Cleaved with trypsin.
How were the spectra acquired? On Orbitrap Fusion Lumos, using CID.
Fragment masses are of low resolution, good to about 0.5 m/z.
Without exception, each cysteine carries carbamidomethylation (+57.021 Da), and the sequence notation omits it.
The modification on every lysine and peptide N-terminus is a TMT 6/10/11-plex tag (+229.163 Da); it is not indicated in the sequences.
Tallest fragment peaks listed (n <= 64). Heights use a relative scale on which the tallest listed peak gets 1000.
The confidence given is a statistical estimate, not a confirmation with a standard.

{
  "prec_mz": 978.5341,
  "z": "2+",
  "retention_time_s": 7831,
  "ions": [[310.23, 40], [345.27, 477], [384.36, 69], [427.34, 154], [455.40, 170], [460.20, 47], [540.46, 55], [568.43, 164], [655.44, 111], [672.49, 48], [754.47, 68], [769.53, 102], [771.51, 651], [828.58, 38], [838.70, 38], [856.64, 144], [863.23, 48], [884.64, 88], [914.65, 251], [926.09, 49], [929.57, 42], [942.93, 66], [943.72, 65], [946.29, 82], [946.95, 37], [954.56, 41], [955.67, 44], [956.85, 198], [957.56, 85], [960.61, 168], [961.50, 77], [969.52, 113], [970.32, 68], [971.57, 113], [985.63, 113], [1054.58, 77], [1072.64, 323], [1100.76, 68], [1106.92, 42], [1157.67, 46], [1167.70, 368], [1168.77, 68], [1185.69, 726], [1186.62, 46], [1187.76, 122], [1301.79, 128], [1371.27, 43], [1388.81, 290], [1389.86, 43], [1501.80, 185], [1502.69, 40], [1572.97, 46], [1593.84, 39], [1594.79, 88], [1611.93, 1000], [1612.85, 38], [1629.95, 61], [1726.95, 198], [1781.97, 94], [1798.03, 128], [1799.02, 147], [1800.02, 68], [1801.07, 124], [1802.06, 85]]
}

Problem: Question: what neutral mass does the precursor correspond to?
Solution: With 1.00728 as the proton mass, (m/z − 1.00728) × 2 = 1955.054 Da.

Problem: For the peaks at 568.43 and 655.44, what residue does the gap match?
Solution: The interval measures 87.01 and matches serine (S), residue mass 87.03.

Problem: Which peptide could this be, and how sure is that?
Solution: PGALSNSESIPTIDGLR
Confidence in the match: 0.99
Other contenders: none close

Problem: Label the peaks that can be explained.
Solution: 345.27 y3; 384.36 b2; 427.34 a3; 455.40 b3; 460.20 y4; 540.46 a4; 568.43 b4; 655.44 b5; 754.47 y7-NH3; 769.53 b6; 771.51 y7; 828.58 a7; 856.64 b7; 884.64 y8; 954.56 y9-NH3; 957.56 a8; 969.52 precursor-H2O++; 971.57 y9; 985.63 b8; 1054.58 b9-H2O; 1072.64 b9; 1100.76 y10; 1157.67 a10; 1167.70 b10-H2O; 1185.69 b10; 1186.62 b10 isotope; 1187.76 y11; 1301.79 y12; 1388.81 y13; 1389.86 y13 isotope; 1501.80 y14; 1502.69 y14 isotope; 1572.97 y15; 1593.84 b14-H2O; 1611.93 b14; 1629.95 y16; 1781.97 b16

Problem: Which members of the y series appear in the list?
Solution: y3, y4, y7, y8, y9, y10, y11, y12, y13, y14, y15 and y16.

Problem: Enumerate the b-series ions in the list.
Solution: b2, b3, b4, b5, b6, b7, b8, b9, b10, b14 and b16.